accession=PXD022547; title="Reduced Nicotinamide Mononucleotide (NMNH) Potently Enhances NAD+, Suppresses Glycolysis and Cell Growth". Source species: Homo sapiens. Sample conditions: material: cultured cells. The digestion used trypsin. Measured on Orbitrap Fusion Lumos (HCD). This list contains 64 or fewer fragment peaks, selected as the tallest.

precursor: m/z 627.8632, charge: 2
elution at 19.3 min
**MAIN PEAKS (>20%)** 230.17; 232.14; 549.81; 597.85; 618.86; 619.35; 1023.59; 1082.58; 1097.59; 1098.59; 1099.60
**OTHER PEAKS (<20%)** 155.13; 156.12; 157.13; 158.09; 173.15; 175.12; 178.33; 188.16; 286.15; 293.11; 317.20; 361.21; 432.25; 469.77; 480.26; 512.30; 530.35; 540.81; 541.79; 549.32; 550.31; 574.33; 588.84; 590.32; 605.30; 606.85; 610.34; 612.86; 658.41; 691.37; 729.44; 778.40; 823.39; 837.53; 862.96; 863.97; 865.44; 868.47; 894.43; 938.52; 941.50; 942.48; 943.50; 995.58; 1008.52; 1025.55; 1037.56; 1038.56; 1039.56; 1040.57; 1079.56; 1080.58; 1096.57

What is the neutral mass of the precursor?
Evaluating 2 × (m/z − 1.00728) gives 1253.712 Da.

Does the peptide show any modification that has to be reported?
Affirmative: a TMT 6/10/11-plex tag on the N-terminus and a TMT 6/10/11-plex tag on K3.

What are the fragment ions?
y1-NH3 = 158.09 | y1 = 175.12 | cleaved tag = 230.17 | y2 = 232.14 | b1 = 317.20 | b2 = 480.26 | b5 2+ = 512.30 | b6 2+ = 540.81 | parent-H2O 2+ = 618.86 | parent-NH3 2+ = 619.35 | b3 = 837.53 | y6 = 938.52 | a5 = 995.58 | b5 = 1023.59

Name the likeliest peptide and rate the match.
[TMT6plex]-SYK[TMT6plex]GEGR (prob. 0.95)

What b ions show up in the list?
b1, b2, b3, b5 and b6.